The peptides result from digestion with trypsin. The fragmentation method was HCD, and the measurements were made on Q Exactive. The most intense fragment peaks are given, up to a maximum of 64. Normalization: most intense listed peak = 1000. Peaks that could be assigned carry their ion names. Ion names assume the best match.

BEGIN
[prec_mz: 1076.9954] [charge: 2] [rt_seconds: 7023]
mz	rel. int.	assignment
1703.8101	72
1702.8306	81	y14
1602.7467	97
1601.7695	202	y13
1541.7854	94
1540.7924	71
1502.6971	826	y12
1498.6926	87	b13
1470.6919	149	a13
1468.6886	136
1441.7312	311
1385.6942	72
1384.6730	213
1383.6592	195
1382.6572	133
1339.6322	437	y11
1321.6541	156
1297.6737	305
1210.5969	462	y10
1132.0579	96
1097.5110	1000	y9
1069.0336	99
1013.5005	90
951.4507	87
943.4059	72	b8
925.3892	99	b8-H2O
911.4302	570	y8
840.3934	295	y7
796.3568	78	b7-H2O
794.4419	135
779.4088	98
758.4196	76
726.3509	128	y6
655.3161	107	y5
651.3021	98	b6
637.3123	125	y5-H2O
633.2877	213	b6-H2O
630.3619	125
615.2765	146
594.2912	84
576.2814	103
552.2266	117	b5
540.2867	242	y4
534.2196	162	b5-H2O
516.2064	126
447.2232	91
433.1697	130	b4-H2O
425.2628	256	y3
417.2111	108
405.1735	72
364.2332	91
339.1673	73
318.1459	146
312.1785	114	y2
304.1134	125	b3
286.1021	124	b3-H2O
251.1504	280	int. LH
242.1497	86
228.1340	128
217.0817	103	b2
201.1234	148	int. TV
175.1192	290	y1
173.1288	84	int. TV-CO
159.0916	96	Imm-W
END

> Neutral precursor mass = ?
Mass (neutral) 2151.976 Da, computed as (m/z − 1.00728) × 2.

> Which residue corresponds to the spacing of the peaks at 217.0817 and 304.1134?
A difference of 87.0317 is observed; it matches serine (S), residue mass 87.0320.

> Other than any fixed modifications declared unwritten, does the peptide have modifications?
No, nothing to report.

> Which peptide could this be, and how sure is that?
TDSFTVYEIWANADDLHR
Probability: 0.90

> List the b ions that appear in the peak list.
b2, b3, b5, b6, b8 and b13.

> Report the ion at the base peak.
For m/z 1097.5110, the assignment is y9: the last 9 residues (WANADDLHR), charge 1+.